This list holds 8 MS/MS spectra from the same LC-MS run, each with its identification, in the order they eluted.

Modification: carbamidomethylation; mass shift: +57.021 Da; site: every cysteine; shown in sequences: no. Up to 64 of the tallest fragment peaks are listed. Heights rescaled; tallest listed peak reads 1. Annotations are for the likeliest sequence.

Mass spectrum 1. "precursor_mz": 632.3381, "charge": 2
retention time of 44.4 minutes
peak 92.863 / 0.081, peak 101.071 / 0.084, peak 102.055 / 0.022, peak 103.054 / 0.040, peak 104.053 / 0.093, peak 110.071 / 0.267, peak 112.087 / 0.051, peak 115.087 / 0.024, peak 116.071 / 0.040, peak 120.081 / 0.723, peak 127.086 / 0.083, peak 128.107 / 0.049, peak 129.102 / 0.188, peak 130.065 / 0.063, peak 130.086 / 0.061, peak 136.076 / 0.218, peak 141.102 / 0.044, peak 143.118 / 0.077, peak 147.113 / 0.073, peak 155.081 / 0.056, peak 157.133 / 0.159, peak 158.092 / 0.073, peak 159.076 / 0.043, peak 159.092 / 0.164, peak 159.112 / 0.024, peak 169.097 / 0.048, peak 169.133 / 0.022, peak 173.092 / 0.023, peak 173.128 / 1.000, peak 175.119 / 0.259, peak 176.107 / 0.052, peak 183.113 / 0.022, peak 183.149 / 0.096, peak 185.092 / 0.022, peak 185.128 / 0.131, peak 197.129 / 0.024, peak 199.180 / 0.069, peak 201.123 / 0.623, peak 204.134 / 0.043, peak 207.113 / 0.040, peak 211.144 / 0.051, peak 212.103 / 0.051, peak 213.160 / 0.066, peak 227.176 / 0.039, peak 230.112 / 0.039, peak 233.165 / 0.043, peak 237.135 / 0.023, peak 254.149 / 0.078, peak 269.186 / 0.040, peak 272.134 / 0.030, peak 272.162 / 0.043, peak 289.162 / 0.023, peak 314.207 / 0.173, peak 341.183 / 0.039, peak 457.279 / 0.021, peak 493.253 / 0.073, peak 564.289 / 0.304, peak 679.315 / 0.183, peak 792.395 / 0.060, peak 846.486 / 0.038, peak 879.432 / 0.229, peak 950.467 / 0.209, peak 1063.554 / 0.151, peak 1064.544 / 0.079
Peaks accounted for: 175.119 (y1), 289.162 (y2), 493.253 (y4), 564.289 (y5), 679.315 (y6), 792.395 (y7), 879.432 (y8), 950.467 (y9), 1063.554 (y10), 201.123 (b2), 314.207 (b3), 158.092 (y1-17), 272.134 (y2-17), 183.113 (b2-18), 173.128 (a2), 157.133 (int. LA-28), 159.076 (int. AS), 185.128 (int. LA), 199.180 (int. IL-28), 227.176 (int. IL), 254.149 (int. LAS-18), 272.162 (int. LAS), 112.087 (Imm-R-17), 120.081 (Imm-F)
Assignment: SILASLDAGFNR
Confidence in the match: near certain, 99%
PTMs: none; Calculated monoisotopic mass: 1262.6619 Da; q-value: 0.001; Protein: Protein translocase subunit SecD (secD, A0A9W6GVZ2)

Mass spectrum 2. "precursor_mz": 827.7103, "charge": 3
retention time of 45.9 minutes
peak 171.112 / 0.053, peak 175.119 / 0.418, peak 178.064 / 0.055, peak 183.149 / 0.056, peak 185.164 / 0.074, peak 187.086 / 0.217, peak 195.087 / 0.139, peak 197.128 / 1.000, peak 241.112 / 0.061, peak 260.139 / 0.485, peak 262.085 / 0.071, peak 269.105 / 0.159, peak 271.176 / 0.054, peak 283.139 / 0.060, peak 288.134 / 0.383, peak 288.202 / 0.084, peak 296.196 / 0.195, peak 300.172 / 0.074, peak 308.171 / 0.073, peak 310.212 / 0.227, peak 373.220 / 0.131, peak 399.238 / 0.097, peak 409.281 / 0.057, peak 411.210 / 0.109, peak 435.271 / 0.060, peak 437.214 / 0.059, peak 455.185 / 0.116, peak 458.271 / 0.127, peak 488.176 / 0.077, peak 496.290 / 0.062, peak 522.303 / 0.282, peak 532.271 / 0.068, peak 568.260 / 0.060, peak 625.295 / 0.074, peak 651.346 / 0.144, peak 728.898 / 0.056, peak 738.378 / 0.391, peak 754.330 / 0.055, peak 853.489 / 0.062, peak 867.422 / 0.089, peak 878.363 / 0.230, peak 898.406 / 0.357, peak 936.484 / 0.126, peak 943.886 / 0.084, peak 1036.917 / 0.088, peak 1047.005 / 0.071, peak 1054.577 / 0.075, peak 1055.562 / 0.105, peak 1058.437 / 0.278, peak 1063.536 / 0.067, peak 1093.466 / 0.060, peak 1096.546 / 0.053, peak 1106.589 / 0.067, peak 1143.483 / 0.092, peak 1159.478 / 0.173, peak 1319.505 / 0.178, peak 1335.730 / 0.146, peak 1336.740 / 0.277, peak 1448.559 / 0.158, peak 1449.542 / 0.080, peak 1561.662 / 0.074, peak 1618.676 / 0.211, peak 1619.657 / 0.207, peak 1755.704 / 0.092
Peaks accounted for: 175.119 (y1), 288.202 (y2), 435.271 (y3), 522.303 (y4), 651.346 (y5), 738.378 (y6), 898.406 (y7), 1058.437 (y8), 1159.478 (y9), 1319.505 (y10), 1448.559 (y11), 1618.676 (y13), 878.363 (y14^2), 943.886 (y15^2), 1036.917 (y16^2), 1093.466 (y17^2), 197.128 (b2), 296.196 (b3), 409.281 (b4), 271.176 (y2-17), 171.112 (int. GL), 195.087 (int. HG), 241.112 (int. MH-28), 262.085 (int. CT), 269.105 (int. MH), 300.172 (int. IW), 308.171 (int. HGL), 310.212 (int. PVI), 399.238 (int. VIW), 437.214 (int. HGLE), 455.185 (int. WMH), 496.290 (int. PVIW)
Assignment: VPVIWMHGLECTCCSESFIR
Confidence in the match: near certain, 99%
PTMs: only the fixed ones; Calculated monoisotopic mass: 2480.1109 Da; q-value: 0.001

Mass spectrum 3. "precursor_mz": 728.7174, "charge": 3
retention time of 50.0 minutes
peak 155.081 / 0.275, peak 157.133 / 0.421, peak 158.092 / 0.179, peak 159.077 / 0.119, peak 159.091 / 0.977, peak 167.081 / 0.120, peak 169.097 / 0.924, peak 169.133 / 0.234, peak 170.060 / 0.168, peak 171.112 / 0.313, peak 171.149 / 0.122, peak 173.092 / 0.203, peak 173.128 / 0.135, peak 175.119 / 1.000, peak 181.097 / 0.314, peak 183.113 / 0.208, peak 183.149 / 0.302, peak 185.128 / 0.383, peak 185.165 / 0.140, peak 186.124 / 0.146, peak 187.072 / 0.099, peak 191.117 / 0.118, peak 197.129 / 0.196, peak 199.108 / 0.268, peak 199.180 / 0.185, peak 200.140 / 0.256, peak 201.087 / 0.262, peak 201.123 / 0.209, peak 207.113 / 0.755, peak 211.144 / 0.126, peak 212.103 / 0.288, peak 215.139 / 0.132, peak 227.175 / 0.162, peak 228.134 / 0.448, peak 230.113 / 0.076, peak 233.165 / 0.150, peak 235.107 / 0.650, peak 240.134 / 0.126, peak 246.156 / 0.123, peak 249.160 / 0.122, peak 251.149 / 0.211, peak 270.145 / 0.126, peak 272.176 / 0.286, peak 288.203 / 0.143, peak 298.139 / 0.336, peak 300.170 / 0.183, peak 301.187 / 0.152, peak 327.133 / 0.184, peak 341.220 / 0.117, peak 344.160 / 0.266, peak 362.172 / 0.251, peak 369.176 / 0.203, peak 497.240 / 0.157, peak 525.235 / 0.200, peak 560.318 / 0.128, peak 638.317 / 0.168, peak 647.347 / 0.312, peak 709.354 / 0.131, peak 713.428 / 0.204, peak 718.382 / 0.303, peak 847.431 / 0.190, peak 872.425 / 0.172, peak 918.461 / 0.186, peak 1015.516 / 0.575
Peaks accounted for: 175.119 (y1), 246.156 (y2), 560.318 (y5), 647.347 (y6), 718.382 (y7), 847.431 (y8), 918.461 (y9), 1015.516 (y10), 235.107 (b2), 709.354 (b6), 872.425 (b7), 158.092 (y1-17), 207.113 (a2), 240.134 (int. APA), 298.139 (int. PAE), 344.160 (int. PTY-18), 362.172 (int. PTY), 369.176 (int. APAE), 525.235 (int. PTYY), 638.317 (int. PTYYI)
Assignment: YALPTYYIIAPAEASSNLAR
Confidence in the match: near certain, 99%
PTMs: none; Calculated monoisotopic mass: 2183.1263 Da; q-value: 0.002

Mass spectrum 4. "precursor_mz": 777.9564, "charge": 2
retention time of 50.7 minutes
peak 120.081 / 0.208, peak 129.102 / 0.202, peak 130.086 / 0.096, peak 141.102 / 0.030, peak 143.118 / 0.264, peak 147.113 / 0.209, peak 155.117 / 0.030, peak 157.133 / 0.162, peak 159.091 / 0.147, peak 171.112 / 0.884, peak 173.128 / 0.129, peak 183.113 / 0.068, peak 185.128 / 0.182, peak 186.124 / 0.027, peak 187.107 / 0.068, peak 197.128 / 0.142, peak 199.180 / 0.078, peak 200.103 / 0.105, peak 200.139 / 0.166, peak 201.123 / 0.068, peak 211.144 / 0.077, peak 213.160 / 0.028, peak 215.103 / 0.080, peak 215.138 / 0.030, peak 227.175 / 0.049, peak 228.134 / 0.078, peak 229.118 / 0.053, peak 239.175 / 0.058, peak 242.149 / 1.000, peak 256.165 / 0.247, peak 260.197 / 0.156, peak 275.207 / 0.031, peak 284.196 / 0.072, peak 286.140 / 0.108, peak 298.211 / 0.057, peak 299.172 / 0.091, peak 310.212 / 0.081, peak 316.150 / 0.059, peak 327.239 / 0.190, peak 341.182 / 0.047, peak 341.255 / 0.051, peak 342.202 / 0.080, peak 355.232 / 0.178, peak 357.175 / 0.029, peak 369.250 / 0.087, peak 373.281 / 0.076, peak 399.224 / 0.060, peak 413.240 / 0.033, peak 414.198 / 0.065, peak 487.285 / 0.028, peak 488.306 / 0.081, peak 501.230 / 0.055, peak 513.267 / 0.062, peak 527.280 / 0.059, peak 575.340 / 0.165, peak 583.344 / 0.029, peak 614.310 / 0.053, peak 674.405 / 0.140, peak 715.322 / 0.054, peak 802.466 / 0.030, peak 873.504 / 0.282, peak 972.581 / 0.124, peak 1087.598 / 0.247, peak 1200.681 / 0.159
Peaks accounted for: 147.113 (y1), 260.197 (y2), 373.281 (y3), 488.306 (y4), 575.340 (y5), 674.405 (y6), 802.466 (y7), 873.504 (y8), 1087.598 (y10), 1200.681 (y11), 171.112 (b2), 242.149 (b3), 355.232 (b4), 583.344 (b6), 129.102 (y1-18), 130.086 (y1-17), 143.118 (a2), 327.239 (a4), 157.133 (int. AL-28), 185.128 (int. AL), 187.107 (int. VS), 199.180 (int. LL-28), 200.103 (int. AQ), 200.139 (int. QV-28), 201.123 (int. LD-28), 215.103 (int. DV), 227.175 (int. LL), 228.134 (int. QV), 229.118 (int. LD), 256.165 (int. AAL), 286.140 (int. DVA), 298.211 (int. ALL), 299.172 (int. VAQ), 316.150 (int. SDI), 342.202 (int. LLD), 369.250 (int. AALL), 399.224 (int. LDVA), 413.240 (int. ALLD), 414.198 (int. DVAQ)
Assignment: VAALLDVAQVSDIIK
Confidence in the match: near certain, 99%
PTMs: none; Calculated monoisotopic mass: 1553.9029 Da; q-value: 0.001; Protein: Electron transfer flavoprotein subunit alpha (etfA, A0A9W6LQ45)

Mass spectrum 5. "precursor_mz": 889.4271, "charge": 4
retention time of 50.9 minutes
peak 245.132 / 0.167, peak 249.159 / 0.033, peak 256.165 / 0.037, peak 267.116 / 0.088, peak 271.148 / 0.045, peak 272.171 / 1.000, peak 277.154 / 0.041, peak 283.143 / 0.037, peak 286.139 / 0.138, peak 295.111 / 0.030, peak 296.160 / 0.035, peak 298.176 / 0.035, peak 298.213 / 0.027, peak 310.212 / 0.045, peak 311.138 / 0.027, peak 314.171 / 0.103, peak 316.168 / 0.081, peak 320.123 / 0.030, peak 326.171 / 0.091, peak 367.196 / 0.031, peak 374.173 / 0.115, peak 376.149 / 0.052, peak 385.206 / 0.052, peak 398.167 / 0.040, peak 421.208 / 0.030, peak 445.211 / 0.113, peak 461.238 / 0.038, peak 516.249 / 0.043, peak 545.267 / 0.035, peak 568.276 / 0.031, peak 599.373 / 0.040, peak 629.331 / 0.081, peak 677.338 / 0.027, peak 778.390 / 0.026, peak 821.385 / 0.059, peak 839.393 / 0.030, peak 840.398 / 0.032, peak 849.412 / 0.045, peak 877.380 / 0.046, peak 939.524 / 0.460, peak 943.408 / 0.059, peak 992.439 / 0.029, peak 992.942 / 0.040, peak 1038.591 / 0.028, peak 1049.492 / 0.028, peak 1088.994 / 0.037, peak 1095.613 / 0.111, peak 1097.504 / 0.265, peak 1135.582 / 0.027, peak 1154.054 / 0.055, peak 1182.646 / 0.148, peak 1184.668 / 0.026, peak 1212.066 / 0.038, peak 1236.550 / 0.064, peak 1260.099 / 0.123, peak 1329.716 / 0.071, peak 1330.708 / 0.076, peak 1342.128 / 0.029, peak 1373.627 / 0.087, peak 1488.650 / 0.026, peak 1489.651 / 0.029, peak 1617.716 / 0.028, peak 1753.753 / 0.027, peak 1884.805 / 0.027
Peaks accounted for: 677.338 (y6), 778.390 (y7), 849.412 (y8), 1236.550 (y12), 1373.627 (y13), 1488.650 (y14), 1753.753 (y16), 877.380 (y16^2), 1884.805 (y17), 992.439 (y18^2), 1097.504 (y20^2), 1154.054 (y21^2), 1260.099 (y23^2), 840.398 (y23^3), 245.132 (b2), 374.173 (b3), 445.211 (b4), 1088.994 (y20-17^2), 296.160 (int. IEA-18), 298.213 (int. ALI), 310.212 (int. PIV), 314.171 (int. IEA), 316.168 (int. IAM), 326.171 (int. PDI), 376.149 (int. YPD), 992.942 (y18^2+i), 1489.651 (y14+i)
Assignment: MIEALIAMYPDIPIVMHQDHGNSEATCASAIR
Confidence in the match: very likely, 90%
PTMs: only the fixed ones; Calculated monoisotopic mass: 3553.6826 Da; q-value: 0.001; Protein: Fructose-1,6-bisphosphate aldolase (cfxB, A0A9W6LTY5)

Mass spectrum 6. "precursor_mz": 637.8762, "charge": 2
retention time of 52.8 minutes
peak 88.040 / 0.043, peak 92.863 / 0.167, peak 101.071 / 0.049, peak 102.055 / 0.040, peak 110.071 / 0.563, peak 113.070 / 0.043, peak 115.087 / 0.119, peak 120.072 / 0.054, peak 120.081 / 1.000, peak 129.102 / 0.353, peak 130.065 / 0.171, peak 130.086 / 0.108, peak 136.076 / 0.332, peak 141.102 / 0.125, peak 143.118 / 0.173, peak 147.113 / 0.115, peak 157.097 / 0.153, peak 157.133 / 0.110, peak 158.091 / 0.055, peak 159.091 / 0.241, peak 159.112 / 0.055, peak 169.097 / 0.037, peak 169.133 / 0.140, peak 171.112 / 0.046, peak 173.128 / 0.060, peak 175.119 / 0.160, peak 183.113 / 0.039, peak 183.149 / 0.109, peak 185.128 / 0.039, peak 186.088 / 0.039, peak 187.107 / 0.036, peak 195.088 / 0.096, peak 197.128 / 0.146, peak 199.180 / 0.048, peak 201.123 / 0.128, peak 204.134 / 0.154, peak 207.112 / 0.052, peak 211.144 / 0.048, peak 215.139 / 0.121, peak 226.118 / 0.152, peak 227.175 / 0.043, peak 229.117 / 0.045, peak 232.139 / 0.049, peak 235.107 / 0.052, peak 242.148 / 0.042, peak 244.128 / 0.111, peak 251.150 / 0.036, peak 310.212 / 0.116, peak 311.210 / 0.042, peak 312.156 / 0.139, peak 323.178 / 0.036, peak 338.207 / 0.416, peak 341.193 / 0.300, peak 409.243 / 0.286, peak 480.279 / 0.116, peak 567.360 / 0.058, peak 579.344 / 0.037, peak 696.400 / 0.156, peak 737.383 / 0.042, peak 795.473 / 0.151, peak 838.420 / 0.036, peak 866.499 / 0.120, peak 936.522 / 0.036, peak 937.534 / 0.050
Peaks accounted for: 147.113 (y1), 204.134 (y2), 341.193 (y3), 567.360 (y5), 696.400 (y6), 795.473 (y7), 866.499 (y8), 937.534 (y9), 338.207 (b3), 409.243 (b4), 480.279 (b5), 579.344 (b6), 129.102 (y1-18), 130.086 (y1-17), 187.107 (y2-17), 207.112 (b2-18), 197.128 (a2), 310.212 (a3), 242.148 (int. AAV), 101.071 (Imm-Q), 102.055 (Imm-E), 110.071 (Imm-H)
Assignment: (pyro)-QLIAAVELLHGK
Confidence in the match: near certain, 99%
PTMs: cyclisation to pyroglutamate on the N-terminus; Calculated monoisotopic mass: 1273.7394 Da; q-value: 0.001; Protein: Peptidase S41 (ctpA, A0A9W6LQM3)

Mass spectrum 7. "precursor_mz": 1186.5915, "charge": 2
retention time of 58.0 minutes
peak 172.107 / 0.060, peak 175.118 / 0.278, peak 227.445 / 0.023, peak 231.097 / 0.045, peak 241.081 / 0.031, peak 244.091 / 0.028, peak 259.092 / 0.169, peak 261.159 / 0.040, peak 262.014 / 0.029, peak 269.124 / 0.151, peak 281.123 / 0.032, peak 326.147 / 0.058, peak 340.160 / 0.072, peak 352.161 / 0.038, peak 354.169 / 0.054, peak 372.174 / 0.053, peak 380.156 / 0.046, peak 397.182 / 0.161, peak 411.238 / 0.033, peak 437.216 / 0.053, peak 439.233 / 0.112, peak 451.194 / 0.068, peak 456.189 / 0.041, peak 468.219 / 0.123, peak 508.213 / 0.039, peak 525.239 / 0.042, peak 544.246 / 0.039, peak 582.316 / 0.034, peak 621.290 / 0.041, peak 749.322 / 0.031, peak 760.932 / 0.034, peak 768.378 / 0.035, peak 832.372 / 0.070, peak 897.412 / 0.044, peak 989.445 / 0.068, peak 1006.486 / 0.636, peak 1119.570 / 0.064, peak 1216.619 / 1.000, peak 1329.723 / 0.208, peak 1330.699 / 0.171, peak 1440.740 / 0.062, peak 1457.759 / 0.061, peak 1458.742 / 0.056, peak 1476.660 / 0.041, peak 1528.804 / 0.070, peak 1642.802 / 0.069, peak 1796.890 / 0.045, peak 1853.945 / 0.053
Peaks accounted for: 175.118 (y1), 437.216 (y3), 1006.486 (y8), 1119.570 (y9), 1216.619 (y10), 1329.723 (y11), 1457.759 (y12), 1528.804 (y13), 1796.890 (y16), 1853.945 (y17), 259.092 (b2), 372.174 (b3), 989.445 (y8-17), 1440.740 (y12-17), 241.081 (b2-18), 354.169 (b3-18), 897.412 (b9-18), 231.097 (a2), 261.159 (int. LF), 269.124 (int. PGN), 326.147 (int. GPGN), 340.160 (int. PGNA), 468.219 (int. PGNAQ)
Assignment: EELFGPGNAQLPLPPMLMFDR
Confidence in the match: near certain, 99%
PTMs: none; Calculated monoisotopic mass: 2371.1705 Da; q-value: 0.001; Protein: 3-hydroxydecanoyl-[acyl-carrier-protein] dehydratase (fabA, A0A9W6LQF4)

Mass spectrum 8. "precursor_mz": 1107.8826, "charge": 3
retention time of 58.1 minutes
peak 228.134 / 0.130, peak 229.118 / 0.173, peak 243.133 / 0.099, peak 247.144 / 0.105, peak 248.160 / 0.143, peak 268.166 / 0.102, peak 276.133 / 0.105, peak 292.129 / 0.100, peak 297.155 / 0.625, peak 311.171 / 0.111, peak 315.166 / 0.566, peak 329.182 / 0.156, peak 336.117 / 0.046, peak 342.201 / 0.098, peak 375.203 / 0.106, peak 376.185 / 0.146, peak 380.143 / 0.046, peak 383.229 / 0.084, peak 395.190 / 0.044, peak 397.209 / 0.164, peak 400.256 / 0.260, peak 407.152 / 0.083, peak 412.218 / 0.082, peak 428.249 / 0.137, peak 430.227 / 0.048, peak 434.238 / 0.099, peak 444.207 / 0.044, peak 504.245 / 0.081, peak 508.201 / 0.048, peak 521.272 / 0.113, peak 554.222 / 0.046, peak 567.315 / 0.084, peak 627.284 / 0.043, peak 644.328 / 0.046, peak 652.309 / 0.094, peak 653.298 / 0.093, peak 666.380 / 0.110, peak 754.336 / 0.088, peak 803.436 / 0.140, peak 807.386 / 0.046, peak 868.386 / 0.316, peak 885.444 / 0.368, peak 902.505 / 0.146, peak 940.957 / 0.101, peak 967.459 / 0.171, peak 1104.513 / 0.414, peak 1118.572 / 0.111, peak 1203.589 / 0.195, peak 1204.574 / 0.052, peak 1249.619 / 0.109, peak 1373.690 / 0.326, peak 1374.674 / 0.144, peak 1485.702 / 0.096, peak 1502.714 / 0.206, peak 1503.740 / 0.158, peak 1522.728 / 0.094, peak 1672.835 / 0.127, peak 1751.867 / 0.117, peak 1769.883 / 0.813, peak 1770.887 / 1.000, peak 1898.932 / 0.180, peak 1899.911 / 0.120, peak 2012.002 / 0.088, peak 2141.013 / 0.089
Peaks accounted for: 248.160 (y2), 434.238 (y3), 521.272 (y4), 652.309 (y5), 868.386 (y7), 967.459 (y8), 1104.513 (y9), 1203.589 (y10), 1373.690 (y12), 1502.714 (y13), 1672.835 (y15), 1769.883 (y16), 885.444 (y16^2), 1898.932 (y17), 2012.002 (y18), 315.166 (b3), 428.249 (b4), 644.328 (b6), 807.386 (b7), 504.245 (y4-17), 1485.702 (y13-17), 1751.867 (y16-18), 940.957 (y17-18^2), 1249.619 (y23-17^2), 297.155 (b3-18), 400.256 (a4), 228.134 (int. NI), 229.118 (int. VE), 243.133 (int. EL), 247.144 (int. FV), 268.166 (int. PGI), 276.133 (int. GAF), 292.129 (int. YGA), 311.171 (int. TNI-18), 329.182 (int. TNI), 336.117 (int. DYG), 342.201 (int. VEL), 375.203 (int. GAFV), 376.185 (int. FVE), 380.143 (int. TDY), 397.209 (int. LEPG), 430.227 (int. TNIT), 444.207 (int. NITD), 567.315 (int. PGIEGL), 1770.887 (y16+i)
Assignment: VTNITDYGAFVELEPGIEGLVHVSEMSWTK
Confidence in the match: near certain, 99%
PTMs: none; Calculated monoisotopic mass: 3320.6275 Da; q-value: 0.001

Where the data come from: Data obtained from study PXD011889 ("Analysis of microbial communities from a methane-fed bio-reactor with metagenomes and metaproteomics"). Recorded for this sample: organism: bioreactor microbial community (Methylocystis, Pseudoxanthomonas, Meiothermus); treatment: methane with selenate as electron acceptor. The digest was prepared with trypsin. Measured on Q Exactive Plus (HCD).